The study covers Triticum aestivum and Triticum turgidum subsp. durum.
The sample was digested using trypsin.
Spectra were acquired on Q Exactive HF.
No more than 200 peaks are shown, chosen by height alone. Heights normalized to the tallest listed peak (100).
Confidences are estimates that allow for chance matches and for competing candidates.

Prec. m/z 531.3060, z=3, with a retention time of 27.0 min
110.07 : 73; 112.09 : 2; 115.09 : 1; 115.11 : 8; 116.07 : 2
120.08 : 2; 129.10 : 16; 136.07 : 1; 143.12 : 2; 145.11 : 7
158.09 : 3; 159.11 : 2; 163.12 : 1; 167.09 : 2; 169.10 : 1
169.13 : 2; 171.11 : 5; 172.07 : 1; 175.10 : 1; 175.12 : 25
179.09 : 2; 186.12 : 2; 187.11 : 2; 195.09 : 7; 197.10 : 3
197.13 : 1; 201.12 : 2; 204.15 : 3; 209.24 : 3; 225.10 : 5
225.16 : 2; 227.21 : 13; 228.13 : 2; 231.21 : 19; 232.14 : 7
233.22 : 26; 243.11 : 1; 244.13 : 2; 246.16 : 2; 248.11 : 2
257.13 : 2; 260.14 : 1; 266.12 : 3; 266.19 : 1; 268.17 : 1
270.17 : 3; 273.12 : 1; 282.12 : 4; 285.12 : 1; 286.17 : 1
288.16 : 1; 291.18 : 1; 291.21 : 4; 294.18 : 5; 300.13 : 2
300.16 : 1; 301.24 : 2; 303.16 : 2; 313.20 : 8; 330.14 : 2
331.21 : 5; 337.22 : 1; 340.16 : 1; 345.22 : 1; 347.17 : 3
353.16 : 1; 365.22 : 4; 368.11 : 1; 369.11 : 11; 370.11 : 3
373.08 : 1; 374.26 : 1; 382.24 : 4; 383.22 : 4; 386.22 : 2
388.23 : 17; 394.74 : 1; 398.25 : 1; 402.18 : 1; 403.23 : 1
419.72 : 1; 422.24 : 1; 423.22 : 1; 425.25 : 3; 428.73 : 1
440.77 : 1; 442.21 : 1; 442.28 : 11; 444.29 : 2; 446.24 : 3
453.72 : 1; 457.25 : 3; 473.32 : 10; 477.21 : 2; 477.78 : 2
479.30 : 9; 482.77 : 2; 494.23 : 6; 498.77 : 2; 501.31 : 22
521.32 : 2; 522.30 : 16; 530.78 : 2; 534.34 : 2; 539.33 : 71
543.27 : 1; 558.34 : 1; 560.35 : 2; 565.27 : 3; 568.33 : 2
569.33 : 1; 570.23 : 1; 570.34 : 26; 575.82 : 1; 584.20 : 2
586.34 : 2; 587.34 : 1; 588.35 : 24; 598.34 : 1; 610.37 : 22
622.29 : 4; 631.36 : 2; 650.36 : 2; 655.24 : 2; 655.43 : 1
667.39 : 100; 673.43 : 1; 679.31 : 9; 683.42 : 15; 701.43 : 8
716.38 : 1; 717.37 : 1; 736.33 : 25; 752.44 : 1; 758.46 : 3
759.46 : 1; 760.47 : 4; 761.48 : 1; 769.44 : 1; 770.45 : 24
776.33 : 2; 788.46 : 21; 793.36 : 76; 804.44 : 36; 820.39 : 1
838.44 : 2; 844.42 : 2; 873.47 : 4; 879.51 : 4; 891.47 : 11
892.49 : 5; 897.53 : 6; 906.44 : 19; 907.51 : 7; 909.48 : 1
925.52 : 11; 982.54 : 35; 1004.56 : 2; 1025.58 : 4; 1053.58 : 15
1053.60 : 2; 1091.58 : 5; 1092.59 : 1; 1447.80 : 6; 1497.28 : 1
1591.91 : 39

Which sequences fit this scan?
{"(itraq4)-SVGLSLSHGAPPVAR": 0.99}

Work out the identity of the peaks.
mz,ion
175.12,y1
246.16,y2
345.22,y3
442.28,y4
539.33,y5
610.37,y6
667.39,y7
804.44,y8
891.47,y9
446.24,y9²⁺
1004.56,y10
1091.58,y11
631.36,y13²⁺
232.14,b1
331.21,b2
388.23,b3
501.31,b4
588.35,b5
701.43,b6
788.46,b7
925.52,b8
982.54,b9
1053.58,b10
575.82,b11²⁺
158.09,y1-NH3
425.25,y4-NH3
522.30,y5-NH3
650.36,y7-NH3
873.47,y9-H2O
313.20,b2-H2O
570.34,b5-H2O
683.42,b6-H2O
770.45,b7-H2O
907.51,b8-H2O
482.77,b9-H2O²⁺
204.15,a1
473.32,a4
560.35,a5
673.43,a6
760.47,a7
897.53,a8
1025.58,a10
143.12,internal GL-CO
167.09,internal HG-CO
169.10,internal AP
169.13,internal PV-CO
171.11,internal GL
195.09,internal HG
197.10,internal SH-CO
197.13,internal PV
201.12,internal LS
225.10,internal SH
266.12,internal HGA
268.17,internal PVA
282.12,internal SHG
294.18,internal PPV
353.16,internal SHGA
365.22,internal APPV
110.07,imm H
112.09,imm R-NH3
145.11,tag ion
115.11,tag reporter
761.48,a7 M+1
1092.59,y11 M+1

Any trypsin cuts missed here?
Missed cleavages: none.

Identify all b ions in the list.
b1, b2, b3, b4, b5, b6, b7, b8, b9, b10 and b11.

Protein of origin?
Uncharacterized protein (TRITD_6Av1G076230, A0A9R1AYV0, Triticum turgidum), residues 57 to 71 (shared; other genes: 2).